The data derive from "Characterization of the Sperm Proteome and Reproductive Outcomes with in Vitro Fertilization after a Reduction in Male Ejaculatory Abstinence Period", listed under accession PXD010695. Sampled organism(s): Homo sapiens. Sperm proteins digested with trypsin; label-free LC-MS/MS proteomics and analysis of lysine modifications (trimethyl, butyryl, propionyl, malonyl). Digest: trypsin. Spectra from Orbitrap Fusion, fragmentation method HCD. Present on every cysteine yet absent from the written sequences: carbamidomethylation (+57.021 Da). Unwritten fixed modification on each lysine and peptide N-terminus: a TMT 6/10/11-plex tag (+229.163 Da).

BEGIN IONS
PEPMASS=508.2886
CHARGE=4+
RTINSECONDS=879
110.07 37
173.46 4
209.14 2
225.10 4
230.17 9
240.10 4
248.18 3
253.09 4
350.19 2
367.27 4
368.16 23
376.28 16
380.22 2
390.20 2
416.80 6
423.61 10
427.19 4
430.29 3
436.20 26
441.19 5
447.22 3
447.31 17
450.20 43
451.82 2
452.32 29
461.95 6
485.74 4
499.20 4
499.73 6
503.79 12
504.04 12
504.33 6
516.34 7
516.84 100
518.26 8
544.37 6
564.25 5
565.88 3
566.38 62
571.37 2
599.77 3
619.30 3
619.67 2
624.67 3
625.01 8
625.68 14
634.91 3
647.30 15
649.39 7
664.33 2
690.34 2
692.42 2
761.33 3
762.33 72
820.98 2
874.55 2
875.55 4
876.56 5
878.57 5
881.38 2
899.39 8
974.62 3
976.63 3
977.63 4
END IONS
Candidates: {"CGAEDHVEAVKK": "99%"}
Modifications: only the fixed ones; Chemical formula: C79[13C]12H151N20[15N]3O26S; Calculated monoisotopic mass: 2029.1235 Da; Mass error: +0.9 ppm; Matched intensity: 72%; Backbone bonds with an ion: 11 of 11; Protein match: Alanyl-tRNA editing protein Aarsd1 (AARSD1, Q9BTE6); Location: 266-277; Organism: Homo sapiens; Precursor neutral mass: 2029.125 Da; Order taken from the database: none
Identified fragments:
- 516.84: y5^2+
- 762.33: b5
- 566.38: y6^2+
- 450.20: b6^2+
- 110.07: immonium H
- 452.32: y4^2+
- 376.28: y1
- 647.30: b4
- 503.79: p-18^4+
- 504.04: p-17^4+
- 423.61: y7^3+
- 230.17: whole tag
- 518.26: b3
- 899.39: b6
- 416.80: y3^2+
- 499.73: b7^2+
- 461.95: y8^3+
- 564.25: b8^2+
- 441.19: b6-18^2+
- 253.09: internal DH
- 367.27: y2^2+
- 225.10: internal DH-28
- 447.22: b2
- 599.77: b9^2+
- 634.91: y7^2+
- 390.20: b1
- 881.38: b6-18
- 820.98: y11^2+
- 692.42: y8^2+